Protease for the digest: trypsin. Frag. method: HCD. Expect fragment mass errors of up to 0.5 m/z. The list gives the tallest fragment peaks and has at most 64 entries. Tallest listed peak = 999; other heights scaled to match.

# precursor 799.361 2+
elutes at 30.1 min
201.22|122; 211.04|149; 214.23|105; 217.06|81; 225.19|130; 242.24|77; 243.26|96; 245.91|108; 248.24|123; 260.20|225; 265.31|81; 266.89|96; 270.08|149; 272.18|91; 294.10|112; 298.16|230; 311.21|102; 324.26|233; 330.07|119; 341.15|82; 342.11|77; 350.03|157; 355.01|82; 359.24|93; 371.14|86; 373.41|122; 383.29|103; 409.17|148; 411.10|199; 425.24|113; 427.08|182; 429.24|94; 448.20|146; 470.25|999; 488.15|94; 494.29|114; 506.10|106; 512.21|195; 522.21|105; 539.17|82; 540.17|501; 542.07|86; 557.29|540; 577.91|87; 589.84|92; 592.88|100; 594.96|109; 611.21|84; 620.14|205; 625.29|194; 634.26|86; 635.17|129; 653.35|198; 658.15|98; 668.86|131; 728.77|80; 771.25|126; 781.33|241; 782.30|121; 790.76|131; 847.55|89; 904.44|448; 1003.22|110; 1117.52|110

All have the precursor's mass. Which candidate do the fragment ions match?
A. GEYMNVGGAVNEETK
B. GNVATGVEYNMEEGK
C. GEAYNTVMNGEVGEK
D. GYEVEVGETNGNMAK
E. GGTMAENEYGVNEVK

A (GEYMNVGGAVNEETK). Totals of matched b and y ions: 12 for A, 5 for B, 1 for C, 5 for D and 3 for E.

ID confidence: firm, 99%
Fragment matches: 904.44 = y9+, 620.14 = y5+, 350.03 = b3+, 248.24 = y2+, 1117.52 = y11+, 506.10 = y4+, 359.24 = y3-H2O+, 847.55 = y8+